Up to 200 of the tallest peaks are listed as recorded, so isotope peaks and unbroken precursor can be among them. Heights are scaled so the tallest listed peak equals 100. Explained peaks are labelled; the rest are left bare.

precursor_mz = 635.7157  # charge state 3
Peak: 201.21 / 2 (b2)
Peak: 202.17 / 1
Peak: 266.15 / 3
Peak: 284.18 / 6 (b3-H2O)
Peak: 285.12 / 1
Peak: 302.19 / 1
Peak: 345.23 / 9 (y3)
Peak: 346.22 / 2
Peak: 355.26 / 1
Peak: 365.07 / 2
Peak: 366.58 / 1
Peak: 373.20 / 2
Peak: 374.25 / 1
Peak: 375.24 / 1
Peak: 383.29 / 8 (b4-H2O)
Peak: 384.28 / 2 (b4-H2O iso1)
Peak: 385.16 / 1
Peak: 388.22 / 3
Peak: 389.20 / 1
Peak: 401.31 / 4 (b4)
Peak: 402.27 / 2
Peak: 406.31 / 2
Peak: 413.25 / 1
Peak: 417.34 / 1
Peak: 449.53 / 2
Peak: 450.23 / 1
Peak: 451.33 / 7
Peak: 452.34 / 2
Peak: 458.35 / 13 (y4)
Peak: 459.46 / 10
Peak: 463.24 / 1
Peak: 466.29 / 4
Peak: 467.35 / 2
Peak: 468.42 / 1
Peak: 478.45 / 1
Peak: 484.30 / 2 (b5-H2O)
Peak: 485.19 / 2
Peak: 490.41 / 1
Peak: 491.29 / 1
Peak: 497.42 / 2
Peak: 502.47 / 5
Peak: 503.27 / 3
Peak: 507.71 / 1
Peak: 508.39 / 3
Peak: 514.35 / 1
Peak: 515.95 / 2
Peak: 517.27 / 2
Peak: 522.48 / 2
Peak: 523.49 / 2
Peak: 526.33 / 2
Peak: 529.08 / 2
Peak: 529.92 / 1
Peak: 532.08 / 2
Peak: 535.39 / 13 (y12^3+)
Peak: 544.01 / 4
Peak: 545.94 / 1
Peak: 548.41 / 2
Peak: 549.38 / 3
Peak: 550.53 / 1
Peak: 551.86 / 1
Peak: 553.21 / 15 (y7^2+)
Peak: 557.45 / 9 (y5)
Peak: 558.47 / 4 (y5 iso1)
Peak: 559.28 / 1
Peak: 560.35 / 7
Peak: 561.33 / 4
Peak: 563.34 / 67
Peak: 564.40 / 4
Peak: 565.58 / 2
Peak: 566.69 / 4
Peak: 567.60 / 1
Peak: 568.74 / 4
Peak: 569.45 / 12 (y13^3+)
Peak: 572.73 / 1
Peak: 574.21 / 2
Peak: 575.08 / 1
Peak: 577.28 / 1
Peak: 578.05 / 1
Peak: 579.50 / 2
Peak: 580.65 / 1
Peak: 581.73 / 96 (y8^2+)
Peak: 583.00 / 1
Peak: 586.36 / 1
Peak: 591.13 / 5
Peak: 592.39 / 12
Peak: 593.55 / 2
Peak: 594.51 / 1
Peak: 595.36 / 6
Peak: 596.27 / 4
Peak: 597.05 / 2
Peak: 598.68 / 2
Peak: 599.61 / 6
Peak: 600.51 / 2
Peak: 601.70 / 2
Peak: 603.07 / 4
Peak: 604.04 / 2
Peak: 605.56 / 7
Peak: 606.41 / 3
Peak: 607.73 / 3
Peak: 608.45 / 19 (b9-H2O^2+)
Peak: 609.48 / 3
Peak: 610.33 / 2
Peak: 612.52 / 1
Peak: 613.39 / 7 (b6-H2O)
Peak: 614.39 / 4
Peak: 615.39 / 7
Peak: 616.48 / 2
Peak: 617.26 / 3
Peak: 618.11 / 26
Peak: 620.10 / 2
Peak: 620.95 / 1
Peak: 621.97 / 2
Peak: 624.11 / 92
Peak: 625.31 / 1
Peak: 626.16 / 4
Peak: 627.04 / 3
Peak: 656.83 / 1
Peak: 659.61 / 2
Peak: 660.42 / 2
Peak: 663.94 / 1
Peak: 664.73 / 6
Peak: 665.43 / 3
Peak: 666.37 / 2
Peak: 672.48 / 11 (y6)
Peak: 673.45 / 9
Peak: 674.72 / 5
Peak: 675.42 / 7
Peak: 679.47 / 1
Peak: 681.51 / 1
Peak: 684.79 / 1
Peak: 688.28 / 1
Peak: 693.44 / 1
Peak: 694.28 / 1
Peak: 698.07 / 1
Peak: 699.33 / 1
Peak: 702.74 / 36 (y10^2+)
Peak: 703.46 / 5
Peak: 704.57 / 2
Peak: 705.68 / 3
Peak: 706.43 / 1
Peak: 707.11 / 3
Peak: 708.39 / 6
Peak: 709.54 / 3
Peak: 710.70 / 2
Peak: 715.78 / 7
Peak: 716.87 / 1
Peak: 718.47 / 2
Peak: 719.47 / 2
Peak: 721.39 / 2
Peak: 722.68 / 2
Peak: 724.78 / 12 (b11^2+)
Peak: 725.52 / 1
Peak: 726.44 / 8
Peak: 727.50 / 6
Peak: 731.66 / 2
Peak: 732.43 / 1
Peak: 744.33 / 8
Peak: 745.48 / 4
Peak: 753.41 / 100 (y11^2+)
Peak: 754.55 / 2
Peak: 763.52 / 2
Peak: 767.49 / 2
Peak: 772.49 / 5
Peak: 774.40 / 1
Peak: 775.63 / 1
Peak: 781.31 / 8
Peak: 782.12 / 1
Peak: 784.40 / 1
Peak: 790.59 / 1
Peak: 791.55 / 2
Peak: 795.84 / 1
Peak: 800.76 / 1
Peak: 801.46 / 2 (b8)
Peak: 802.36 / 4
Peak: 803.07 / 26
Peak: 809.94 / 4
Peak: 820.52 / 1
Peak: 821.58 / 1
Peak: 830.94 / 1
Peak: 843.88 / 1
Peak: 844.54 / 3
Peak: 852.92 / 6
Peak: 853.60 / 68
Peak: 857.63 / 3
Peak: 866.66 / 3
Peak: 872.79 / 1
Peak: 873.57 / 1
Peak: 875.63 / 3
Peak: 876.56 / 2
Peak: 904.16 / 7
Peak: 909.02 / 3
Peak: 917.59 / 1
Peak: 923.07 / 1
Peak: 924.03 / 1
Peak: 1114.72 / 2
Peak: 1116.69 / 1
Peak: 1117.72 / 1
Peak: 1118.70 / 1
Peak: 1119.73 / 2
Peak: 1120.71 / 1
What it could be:
1) VTTVTEIGK[+304.2071]DVIGLR (secure)
Modifications: a TMTpro tag on K9 | Elemental formula: C78[13C]7H150N20[15N]2O26 | Calculated monoisotopic mass: 1904.1267 Da | Precursor mass error: -0.8 ppm | Explained intensity: 35% | Bond coverage: 10 of 14

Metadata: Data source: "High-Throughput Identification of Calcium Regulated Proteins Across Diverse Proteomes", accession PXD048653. Sampled organism(s): Homo sapiens. Conditions of this sample: strain: HEK293T; material: cell lysate, soluble fraction after heating; treatment: thermal gradient 42-62 °C (PISA); fraction: 3. Digestion enzyme: trypsin. Instrument: Orbitrap Eclipse (fragmentation by CID). Expect fragment mass errors of up to 0.5 m/z.